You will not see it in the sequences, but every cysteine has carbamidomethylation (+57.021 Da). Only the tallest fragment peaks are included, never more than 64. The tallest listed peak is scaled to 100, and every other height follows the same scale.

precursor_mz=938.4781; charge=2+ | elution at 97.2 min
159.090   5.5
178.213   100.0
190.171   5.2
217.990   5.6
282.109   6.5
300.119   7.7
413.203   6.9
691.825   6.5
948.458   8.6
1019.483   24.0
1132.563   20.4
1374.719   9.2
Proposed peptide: (ac)-SSTLAK(gg)IAEIEAEMAR, 0.90
Modified residues: acetylation on the N-terminus and a diglycine remnant of ubiquitin on K6 | Elemental formula: C78H134N22O29S | Monoisotopic mass: 1874.9408 Da | Bond coverage: 4 of 15 | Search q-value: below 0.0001 | Species: Homo sapiens | Observed mass: 1874.942 Da
Peak assignments: 300.119: b3-H2O | 413.203: b4-H2O | 948.458: y8 | 1019.483: y9 | 1132.563: y10 | 1374.719: y11

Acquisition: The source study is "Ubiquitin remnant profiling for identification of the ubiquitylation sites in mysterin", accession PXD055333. The material is from Homo sapiens. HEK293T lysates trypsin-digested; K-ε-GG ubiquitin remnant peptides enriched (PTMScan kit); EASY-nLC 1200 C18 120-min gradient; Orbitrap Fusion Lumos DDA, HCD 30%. Sample details: strain: HEK293T; material: cells; genotype: mysterin wild type overexpression; extract: K-ε-GG ubiquitin remnant peptide enrichment. Cleavage enzyme: trypsin. MS instrument: Orbitrap Fusion Lumos | fragmentation: HCD.